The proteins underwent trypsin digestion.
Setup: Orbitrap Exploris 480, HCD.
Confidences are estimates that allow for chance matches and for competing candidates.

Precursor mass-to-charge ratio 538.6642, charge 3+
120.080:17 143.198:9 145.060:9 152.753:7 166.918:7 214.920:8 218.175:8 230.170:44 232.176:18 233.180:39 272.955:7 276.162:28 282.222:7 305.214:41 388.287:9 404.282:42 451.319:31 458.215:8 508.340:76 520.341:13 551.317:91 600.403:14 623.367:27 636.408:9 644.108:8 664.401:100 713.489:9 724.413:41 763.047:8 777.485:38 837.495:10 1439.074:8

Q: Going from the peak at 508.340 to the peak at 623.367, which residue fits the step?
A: The observed gap, 115.027, agrees with the residue mass of aspartate (D), 115.027.

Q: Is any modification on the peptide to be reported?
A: Affirmative: a TMTpro tag on the N-terminus, oxidation on M2 and a TMTpro tag on K9.

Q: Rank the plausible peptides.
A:
1. [TMTpro]-VM[Oxidation]ILITDGK[TMTpro]	secure, 99%

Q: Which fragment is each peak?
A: 451.319 y1, 508.340 y2, 623.367 y3, 724.413 y4, 837.495 y5, 404.282 b1, 551.317 b2, 664.401 b3, 777.485 b4, 600.403 b3-CH4SO, 713.489 b4-CH4SO, 636.408 a3, 305.214 whole tag